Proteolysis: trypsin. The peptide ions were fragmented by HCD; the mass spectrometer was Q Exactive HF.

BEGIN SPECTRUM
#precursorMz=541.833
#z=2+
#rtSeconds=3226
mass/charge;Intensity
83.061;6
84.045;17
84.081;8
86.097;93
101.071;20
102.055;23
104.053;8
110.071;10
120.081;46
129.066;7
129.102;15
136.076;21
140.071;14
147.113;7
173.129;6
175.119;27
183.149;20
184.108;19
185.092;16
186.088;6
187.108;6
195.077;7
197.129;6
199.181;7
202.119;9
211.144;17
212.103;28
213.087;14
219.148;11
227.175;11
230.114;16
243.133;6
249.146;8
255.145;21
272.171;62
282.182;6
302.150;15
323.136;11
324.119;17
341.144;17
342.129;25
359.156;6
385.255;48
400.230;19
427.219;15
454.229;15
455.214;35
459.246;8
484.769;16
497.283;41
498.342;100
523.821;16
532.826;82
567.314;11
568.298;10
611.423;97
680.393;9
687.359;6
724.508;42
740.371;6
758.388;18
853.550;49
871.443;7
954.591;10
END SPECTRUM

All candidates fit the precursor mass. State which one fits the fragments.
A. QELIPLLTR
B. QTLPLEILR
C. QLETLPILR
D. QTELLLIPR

Answer: D
Matched fragment ions of the b and y series: 2 for A, 4 for B, 4 for C and 10 for D.

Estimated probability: 99%
Annotation: 84.045 [imm E-H2O], 86.097 [imm L/I], 101.071 [a1], 102.055 [imm E], 175.119 [y1], 183.149 [IP-CO internal], 199.181 [LL-CO internal], 202.119 [a2], 211.144 [IP internal], 212.103 [b2-H2O], 213.087 [b2-NH3], 227.175 [LL internal], 230.114 [b2], 243.133 [EL internal], 255.145 [y2-NH3], 272.171 [y2], 341.144 [b3-H2O], 342.129 [b3-NH3], 359.156 [b3], 385.255 [y3], 454.229 [b4-H2O], 455.214 [b4-NH3], 498.342 [y4], 532.826 [precursor-H2O^2], 567.314 [b5-H2O], 568.298 [b5-NH3], 611.423 [y5], 680.393 [b6-H2O], 724.508 [y6], 853.550 [y7], 954.591 [y8]